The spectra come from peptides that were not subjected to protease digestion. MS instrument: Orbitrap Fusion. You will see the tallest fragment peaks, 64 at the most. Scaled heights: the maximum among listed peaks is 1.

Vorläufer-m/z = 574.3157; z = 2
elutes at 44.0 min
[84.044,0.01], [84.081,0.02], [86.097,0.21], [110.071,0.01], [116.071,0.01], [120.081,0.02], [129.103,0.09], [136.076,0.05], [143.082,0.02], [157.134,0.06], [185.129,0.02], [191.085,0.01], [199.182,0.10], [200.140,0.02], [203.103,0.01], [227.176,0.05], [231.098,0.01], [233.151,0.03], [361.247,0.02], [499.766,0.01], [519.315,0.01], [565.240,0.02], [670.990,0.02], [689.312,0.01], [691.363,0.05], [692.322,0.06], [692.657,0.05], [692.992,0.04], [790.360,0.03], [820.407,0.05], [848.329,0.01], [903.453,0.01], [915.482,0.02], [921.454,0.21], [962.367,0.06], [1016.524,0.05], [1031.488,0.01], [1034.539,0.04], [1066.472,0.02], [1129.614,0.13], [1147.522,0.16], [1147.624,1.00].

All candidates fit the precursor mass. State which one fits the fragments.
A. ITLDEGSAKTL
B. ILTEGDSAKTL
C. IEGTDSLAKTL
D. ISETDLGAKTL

Final answer: B, ILTEGDSAKTL.

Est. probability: 99%
Ion assignments:
m/z 233.151: y2
m/z 361.247: y3
m/z 519.315: y5
m/z 691.363: y7
m/z 820.407: y8
m/z 921.454: y9
m/z 1034.539: y10
m/z 227.176: b2
m/z 915.482: b9
m/z 1016.524: b10
m/z 499.766: b10-H2O^2
m/z 199.182: a2
m/z 1147.624: precursor
m/z 84.044: imm E-H2O
m/z 84.081: imm K-NH3
m/z 86.097: imm L/I